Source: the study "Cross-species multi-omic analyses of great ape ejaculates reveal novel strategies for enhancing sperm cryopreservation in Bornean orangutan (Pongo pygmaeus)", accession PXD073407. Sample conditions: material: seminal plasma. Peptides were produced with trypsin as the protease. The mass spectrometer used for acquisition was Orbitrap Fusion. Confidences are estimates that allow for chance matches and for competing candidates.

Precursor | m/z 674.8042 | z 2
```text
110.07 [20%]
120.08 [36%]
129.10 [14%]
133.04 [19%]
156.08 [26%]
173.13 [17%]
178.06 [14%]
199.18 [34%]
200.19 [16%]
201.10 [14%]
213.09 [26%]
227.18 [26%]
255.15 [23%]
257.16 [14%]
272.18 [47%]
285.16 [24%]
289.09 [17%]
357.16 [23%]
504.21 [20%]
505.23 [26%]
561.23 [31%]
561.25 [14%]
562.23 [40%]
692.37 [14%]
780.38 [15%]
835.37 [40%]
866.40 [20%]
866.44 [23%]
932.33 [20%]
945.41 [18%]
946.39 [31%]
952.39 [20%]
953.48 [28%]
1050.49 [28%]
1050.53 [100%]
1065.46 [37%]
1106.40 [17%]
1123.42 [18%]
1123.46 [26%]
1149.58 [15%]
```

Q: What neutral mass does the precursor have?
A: The m/z less the proton mass (1.00728), all multiplied by 2, is 1347.594 Da.

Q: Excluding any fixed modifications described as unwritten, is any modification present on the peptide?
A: Yes: carbamidomethylation on C3 and carbamidomethylation on C5.

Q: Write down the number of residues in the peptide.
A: 12 residues.

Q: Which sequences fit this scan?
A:
* LLC[Carbamidomethyl]QC[Carbamidomethyl]LGFGSGH (99%)

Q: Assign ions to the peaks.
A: 110.07 imm(H), 133.04 imm(C(cam)), 156.08 y1, 213.09 y2, 227.18 b2, 357.16 y4, 504.21 y5, 561.25 y6, 945.41 y9-17

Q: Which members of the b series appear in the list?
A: b2.